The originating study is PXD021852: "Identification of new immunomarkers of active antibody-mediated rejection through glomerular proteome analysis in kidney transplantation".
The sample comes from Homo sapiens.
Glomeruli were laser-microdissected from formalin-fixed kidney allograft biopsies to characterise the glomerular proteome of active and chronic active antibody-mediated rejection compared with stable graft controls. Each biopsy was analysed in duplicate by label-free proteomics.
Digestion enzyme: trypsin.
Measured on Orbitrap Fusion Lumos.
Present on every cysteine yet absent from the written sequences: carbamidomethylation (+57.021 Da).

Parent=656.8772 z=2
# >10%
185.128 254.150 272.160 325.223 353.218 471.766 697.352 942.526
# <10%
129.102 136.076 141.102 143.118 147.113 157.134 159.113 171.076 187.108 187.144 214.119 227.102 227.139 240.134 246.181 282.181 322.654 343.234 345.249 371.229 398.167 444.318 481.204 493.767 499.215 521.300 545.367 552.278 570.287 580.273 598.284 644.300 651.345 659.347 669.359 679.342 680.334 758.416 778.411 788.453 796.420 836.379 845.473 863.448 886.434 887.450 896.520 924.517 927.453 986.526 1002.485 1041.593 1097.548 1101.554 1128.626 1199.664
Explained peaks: 147.113 [y1 +K]; 246.181 [y2 +V]; 345.249 [y3 +V]; 444.318 [y4 +V]; 545.367 [y5 +T]; 788.453 [y7 +S[Formyl]Q]; 845.473 [y8 +G]; 942.526 [y9 +P]; 471.766 [y9++]; 1041.593 [y10 +V]; 521.300 [y10++]; 1128.626 [y11 +S]; 1199.664 [y12 +A]; 185.128 [b2 +LA]; 272.160 [b3 +S]; 371.229 [b4 +V]; 129.102 [y1-H2O]; 924.517 [y9-H2O]; 254.150 [b3-H2O]; 353.218 [b4-H2O]; 157.134 [a2]; 343.234 [a4]; 159.113 [SV-CO internal]; 187.108 [SV internal]; 398.167 [PGS[Formyl]Q internal]; 499.215 [PGS[Formyl]QT internal]; 598.284 [PGS[Formyl]QTV internal]
Best hit: LASVPGS[Formyl]QTVVVK, 85%
Chemical formula: C58H101N15O19 | Matched intensity: 74% | Bond coverage: 11 of 12 | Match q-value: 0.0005 | From protein: Podocalyxin (PODXL, O00592) | Neutral mass: 1311.740 Da | Residues whose order the peaks leave open: S7-Q8